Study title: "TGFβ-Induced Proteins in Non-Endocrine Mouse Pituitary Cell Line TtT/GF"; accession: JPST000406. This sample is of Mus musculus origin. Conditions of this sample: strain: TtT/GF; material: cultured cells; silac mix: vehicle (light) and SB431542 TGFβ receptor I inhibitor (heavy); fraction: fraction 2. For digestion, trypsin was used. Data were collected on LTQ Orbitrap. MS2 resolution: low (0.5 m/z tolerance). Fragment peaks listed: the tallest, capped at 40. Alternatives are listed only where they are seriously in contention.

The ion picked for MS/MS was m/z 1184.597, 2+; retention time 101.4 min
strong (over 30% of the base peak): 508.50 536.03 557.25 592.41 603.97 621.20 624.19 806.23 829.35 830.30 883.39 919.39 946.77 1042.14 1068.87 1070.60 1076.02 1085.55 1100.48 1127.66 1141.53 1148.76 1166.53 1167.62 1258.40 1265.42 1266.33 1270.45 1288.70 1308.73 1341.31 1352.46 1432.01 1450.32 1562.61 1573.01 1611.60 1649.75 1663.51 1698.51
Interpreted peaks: b_5 = 557.25, y_7 = 806.23, b_7 = 830.30, y_8 = 919.39, y_19++ = 1127.66, y_11 = 1308.73, b_13 = 1562.61, b_14 = 1649.75, y_14 = 1698.51
Suggested sequence: NLITDIC[Carbamidomethyl]TEQC[Carbamidomethyl]TLSDQLLPK[Label:13C(6)]
Probability: 99%
Not ruled out: none close
Modified residues: carbamidomethylation on C7, carbamidomethylation on C11 and a heavy SILAC label on K20; Molecular formula: C93[13C]6H168N26O36S2; Monoisotopic mass: 2367.1757 Da; Intensity explained: 25%; Bonds covered: 8 of 19; Protein's organism: Mus musculus; Neutral mass: 2367.179 Da; Residues whose order the peaks leave open: L2-D5, T8-E9, Q10-T12, D15-K20